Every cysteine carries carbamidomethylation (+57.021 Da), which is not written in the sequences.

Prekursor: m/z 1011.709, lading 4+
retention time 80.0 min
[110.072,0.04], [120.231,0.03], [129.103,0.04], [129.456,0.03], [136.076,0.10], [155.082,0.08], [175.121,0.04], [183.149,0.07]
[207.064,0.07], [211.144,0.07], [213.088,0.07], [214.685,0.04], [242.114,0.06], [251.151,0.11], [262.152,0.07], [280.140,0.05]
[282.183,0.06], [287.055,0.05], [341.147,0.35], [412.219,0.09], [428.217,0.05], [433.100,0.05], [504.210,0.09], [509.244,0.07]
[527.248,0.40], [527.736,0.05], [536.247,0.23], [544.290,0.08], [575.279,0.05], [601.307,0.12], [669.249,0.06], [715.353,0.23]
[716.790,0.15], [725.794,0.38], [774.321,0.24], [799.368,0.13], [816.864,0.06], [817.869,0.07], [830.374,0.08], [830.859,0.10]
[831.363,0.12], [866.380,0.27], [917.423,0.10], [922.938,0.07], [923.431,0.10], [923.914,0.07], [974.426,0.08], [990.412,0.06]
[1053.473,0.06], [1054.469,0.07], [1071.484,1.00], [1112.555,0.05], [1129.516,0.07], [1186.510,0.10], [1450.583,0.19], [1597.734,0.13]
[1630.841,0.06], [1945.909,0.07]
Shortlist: {"IHEDTDHEEETNPLAIVPDQYPGSGLDPGSDNGPGQSR": "fairly confident, 90%"}
Chemical formula: C169H255N49O67
Intensity explained: 83%
Bonds covered: 17 of 37
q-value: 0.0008
Assigned peaks:
  110.072 immonium H
  136.076 immonium Y
  155.082 internal-PG
  175.121 y1
  183.149 internal-PL-CO
  211.144 internal-PL
  213.088 internal-PD
  242.114 internal-PGS
  251.151 b2
  262.152 y2
  282.183 internal-PLA
  341.147 internal-PDQ
  412.219 internal-PGSGL
  504.210 internal-PDQY
  527.248 y11-H2O 2+
  527.736 y11-NH3 2+
  536.247 y11 2+
  544.290 y5
  601.307 y6
  715.353 y7
  716.790 b12-H2O 2+
  725.794 b12 2+
  774.321 b13 2+
  799.368 y17 2+
  830.374 y8
  830.859 b14 2+
  831.363 b14 2+ isotope
  866.380 b15 2+
  917.423 y9
  922.938 b16 2+
  974.426 y10
  1053.473 y11-H2O
  1054.469 y11-NH3
  1071.484 y11
  1186.510 y12
  1450.583 b12
  1597.734 y17

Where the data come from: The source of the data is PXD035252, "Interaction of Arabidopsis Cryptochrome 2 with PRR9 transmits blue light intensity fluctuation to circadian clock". Species of origin: Arabidopsis thaliana. Sample conditions: genotype: PRR9:PRR9-GFP transgenic; material: seedlings; treatment: blue light 40 µmol m-2 s-1; time: 5 h blue light from ZT0 (ZT5); medium: MS medium with 3% sucrose; extract: GFP-Trap immunoprecipitation of PRR9-GFP, on-bead trypsin digest. Proteolysis: trypsin. The spectra come from Orbitrap Fusion Lumos, and fragmentation was by HCD.